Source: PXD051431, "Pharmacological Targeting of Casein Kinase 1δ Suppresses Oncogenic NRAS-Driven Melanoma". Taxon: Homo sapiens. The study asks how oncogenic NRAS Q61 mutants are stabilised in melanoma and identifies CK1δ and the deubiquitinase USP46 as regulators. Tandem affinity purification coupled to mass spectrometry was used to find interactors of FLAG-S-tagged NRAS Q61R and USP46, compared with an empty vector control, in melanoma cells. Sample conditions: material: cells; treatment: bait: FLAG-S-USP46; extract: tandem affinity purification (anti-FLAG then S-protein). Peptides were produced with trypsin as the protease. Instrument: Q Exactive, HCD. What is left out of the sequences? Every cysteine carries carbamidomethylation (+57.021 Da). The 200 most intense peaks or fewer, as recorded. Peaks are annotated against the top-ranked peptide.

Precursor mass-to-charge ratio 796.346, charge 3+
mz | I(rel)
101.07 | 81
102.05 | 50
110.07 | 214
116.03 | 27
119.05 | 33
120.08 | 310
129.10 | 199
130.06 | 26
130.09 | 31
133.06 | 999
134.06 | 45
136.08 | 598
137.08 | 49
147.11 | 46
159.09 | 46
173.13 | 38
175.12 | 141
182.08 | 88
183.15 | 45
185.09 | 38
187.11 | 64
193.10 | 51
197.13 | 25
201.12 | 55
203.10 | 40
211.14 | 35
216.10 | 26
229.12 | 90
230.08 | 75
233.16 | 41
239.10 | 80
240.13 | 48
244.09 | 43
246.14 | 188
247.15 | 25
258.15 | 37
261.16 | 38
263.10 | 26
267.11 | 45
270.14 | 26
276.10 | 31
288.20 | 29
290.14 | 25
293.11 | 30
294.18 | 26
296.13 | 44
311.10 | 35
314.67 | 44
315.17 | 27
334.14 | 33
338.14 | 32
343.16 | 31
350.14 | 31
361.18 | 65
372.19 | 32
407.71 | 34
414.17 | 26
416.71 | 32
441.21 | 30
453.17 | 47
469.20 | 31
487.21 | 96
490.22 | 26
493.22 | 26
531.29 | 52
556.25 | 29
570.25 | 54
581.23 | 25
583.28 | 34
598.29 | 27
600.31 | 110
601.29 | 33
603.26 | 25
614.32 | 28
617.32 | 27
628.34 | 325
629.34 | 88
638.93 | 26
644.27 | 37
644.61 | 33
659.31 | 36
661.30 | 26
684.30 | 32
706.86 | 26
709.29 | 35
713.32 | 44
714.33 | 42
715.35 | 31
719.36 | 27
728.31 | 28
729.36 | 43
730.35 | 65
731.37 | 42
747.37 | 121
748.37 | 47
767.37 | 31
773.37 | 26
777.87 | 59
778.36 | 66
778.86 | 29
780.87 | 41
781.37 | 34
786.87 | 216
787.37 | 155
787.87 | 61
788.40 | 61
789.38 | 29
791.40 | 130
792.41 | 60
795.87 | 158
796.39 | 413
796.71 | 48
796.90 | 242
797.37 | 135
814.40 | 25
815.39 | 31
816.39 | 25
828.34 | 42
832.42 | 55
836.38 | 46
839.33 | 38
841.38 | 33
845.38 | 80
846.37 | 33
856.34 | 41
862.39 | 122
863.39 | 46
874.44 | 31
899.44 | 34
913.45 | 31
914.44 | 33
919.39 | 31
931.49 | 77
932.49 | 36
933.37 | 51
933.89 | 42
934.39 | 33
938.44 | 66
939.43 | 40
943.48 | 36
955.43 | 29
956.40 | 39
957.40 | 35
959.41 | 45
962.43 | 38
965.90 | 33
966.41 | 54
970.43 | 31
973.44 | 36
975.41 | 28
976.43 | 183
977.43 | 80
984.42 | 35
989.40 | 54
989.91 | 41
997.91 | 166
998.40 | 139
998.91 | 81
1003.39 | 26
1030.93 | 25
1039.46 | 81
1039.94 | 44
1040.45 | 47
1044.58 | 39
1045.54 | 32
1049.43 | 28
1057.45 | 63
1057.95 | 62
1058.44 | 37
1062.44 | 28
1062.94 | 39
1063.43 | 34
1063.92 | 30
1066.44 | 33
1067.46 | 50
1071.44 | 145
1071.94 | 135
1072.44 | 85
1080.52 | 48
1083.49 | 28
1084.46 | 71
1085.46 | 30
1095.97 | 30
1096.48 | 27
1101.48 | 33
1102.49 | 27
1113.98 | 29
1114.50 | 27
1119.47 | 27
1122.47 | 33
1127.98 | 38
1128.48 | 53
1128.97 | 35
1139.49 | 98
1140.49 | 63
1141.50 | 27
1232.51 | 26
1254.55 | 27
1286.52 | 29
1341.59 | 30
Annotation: imm. Q at 101.07, imm. E at 102.05, imm. H at 110.07, y1-NH3 at 116.03, imm. F at 120.08, y1 at 133.06, y1 iso1 at 134.06, imm. Y at 136.08, imm. Y iso1 at 137.08, int(EN-CO) at 216.10, y2-NH3 at 229.12, int(ND) at 230.08, int(LF-CO) at 233.16, b2-H2O at 240.13, int(EN) at 244.09, y2 at 246.14, y2 iso1 at 247.15, b2 at 258.15, int(LF) at 261.16, int(FD) at 263.10, int(HE) at 267.11, int(M[Oxidation]Q) at 276.10, int(YM[Oxidation]) at 311.10, int(AHE) at 338.14, int(NDL) at 343.16, b3 at 372.19, int(HEF) at 414.17, int(DAHE) at 453.17, b4-H2O at 469.20, b4 at 487.21, b9^2 at 570.25, b5-NH3 at 583.28, y5 at 659.31, y6-NH3 at 713.32, b6-H2O at 729.36, y6 at 730.35, b6 at 747.37, b6 iso1 at 748.37, y7-NH3 at 828.34, y7 at 845.38, b14-NH3^2 at 856.34, b7 at 862.39, b7 iso1 at 863.39, y8-H2O at 955.43, y8-NH3 at 956.40, y8-NH3 iso1 at 957.40, b8-NH3 at 959.41, y8 at 973.44, b8 at 976.43, b8 iso1 at 977.43, b16-NH3^2 at 989.40, b16-NH3^2 iso1 at 989.91, b16^2 at 997.91, b17-H2O^2 at 1062.44, b17-H2O^2 iso1 at 1062.94, b17^2 at 1071.44, b17^2 iso1 at 1071.94, b17^2 iso2 at 1072.44, y9-H2O at 1083.49, y9-NH3 at 1084.46, y9-NH3 iso1 at 1085.46, y9 at 1101.48, y9 iso1 at 1102.49, b18-NH3^2 at 1119.47, b9-NH3 at 1122.47, b18^2 at 1127.98, b18^2 iso1 at 1128.48, b9 at 1139.49, b9 iso1 at 1140.49, b9 iso2 at 1141.50, b10 at 1286.52
Leading candidate: KENDLFDNYM[Oxidation]QQDAHEFLN
Match probability: 0.99
Elemental formula: C103H147N27O37S | Calculated mass: 2386.0172 Da | Share of listed intensity explained: 46% | Observed mass: 2386.016 Da | Specificity: one end was not made by the enzyme | Order not fixed by the main ion series: K1-E2, L5-F6, H15-E16